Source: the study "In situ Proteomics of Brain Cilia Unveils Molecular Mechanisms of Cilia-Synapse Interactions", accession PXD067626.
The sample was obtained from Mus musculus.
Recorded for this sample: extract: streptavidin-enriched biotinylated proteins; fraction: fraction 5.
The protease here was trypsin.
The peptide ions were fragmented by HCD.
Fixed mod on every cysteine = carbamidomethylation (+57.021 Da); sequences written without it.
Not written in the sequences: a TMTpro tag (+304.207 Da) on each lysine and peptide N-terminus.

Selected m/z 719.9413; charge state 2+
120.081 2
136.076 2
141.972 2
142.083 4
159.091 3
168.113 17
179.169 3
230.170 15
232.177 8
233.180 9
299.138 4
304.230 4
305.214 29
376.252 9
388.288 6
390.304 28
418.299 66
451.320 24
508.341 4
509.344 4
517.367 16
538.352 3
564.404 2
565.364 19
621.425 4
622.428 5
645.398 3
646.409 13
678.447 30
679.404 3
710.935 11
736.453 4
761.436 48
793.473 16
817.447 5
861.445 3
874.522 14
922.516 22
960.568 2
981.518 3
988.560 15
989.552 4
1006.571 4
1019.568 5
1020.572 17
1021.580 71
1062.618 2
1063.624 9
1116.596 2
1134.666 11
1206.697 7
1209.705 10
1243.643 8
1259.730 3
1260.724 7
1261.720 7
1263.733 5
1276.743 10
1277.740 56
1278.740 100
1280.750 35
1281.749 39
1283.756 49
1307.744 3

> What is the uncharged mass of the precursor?
1437.868 Da = 2 × (m/z − 1.00728).

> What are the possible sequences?
IVEDINK 0.99

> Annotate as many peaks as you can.
451.32 is y1; 565.36 is y2; 678.45 is y3; 793.47 is y4; 922.52 is y5; 1021.58 is y6; 418.30 is b1; 517.37 is b2; 646.41 is b3; 761.44 is b4; 874.52 is b5; 988.56 is b6; 390.30 is a1; 960.57 is a6; 710.94 is parent-H2O²⁺; 305.21 is whole tag

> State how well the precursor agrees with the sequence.
The error is -0.5 ppm, given a calculated m/z of 719.9417.

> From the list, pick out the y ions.
y1, y2, y3, y4, y5 and y6.

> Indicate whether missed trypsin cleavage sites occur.
It has none.

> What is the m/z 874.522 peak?
The ion b5 gives the peak at m/z 874.522; it corresponds to the first 5 residues (IVEDI), charge 1+.